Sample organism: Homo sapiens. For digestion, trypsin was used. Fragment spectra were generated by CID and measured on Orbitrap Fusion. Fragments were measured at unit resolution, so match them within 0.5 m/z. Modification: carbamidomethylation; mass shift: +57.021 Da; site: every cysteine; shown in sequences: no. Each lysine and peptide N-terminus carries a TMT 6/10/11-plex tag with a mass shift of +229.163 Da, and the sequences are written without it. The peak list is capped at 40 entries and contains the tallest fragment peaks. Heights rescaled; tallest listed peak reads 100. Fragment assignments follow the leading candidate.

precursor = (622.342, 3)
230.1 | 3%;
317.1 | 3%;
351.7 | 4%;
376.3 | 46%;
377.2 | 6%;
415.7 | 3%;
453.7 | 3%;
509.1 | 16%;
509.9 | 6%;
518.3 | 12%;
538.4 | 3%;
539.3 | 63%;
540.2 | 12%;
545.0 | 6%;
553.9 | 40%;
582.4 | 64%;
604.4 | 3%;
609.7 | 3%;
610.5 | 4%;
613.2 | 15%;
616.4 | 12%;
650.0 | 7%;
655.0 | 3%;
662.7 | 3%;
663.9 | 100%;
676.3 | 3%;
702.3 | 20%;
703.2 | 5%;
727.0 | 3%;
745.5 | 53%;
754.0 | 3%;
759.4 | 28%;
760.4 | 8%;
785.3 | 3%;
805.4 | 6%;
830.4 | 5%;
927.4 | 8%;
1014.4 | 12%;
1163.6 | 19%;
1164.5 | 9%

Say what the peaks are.
- y3++, 351.7
- y1+, 376.3
- y1+ 13C, 377.2
- y5++, 415.7
- b6++, 453.7
- b7-H2O++, 509.1
- b7++, 518.3
- y2+, 539.3
- y2+ 13C, 540.2
- b8-H2O++, 545.0
- b8++, 553.9
- b9++, 582.4
- p-H2O+++, 616.4
- b10-H2O++, 655.0
- b10++, 663.9
- b4+, 676.3
- y3+, 702.3
- y3+ 13C, 703.2
- b11++, 745.5
- y4+, 759.4
- y4+ 13C, 760.4
- b5+, 805.4
- y5+, 830.4
- b9+, 1163.6
- b9+ 13C, 1164.5

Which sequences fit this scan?
GLYLETEAGYYK - very strong

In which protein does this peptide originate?
von Willebrand factor (VWF, P04275), residues 117 to 128.

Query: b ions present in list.
b4, b5, b6, b7, b8, b9, b10 and b11.